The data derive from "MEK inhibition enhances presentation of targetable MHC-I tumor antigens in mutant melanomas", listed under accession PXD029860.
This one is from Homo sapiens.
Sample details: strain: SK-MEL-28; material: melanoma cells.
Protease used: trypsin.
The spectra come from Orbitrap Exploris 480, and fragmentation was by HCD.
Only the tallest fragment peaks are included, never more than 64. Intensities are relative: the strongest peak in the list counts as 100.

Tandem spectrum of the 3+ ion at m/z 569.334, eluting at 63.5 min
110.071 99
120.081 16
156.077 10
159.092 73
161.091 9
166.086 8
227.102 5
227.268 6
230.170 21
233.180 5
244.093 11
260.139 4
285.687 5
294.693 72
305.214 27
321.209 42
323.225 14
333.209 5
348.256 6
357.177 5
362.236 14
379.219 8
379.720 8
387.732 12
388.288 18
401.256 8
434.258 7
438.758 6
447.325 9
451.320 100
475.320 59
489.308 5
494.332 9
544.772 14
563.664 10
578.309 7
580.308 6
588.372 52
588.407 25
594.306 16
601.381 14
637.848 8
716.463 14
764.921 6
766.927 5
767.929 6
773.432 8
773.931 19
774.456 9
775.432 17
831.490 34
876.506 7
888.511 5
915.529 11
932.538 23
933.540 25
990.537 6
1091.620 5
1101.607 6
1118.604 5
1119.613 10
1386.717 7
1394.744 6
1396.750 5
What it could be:
1. (+304.21)-GIIQDTWHK(+304.21) (confidence 99%)
Mods: a TMTpro tag on the N-terminus and a TMTpro tag on K9 | Chemical formula: C66[13C]14H126N16[15N]4O20 | Monoisotopic mass: 1704.9808 Da | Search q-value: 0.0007 | Protein: Ribosome-binding protein 1 (RRBP1, Q9P2E9) | Protein positions: 679-687 | Species: Homo sapiens | Peptide ends: one end was not made by the enzyme | Residues the ladder does not order: none
Peak identities:
m/z 451.320: y1
m/z 294.693: y2²⁺
m/z 774.456: y3
m/z 387.732: y3²⁺
m/z 990.537: y5
m/z 362.236: b1
m/z 475.320: b2
m/z 588.407: b3
m/z 716.463: b4
m/z 831.490: b5
m/z 932.538: b6
m/z 379.219: y3-NH3²⁺
m/z 447.325: a2
m/z 563.664: parent-NH3³⁺
m/z 244.093: int. QD
m/z 357.177: int. IQD
m/z 110.071: immonium H
m/z 159.092: immonium W
m/z 305.214: cleaved tag
m/z 933.540: b6+i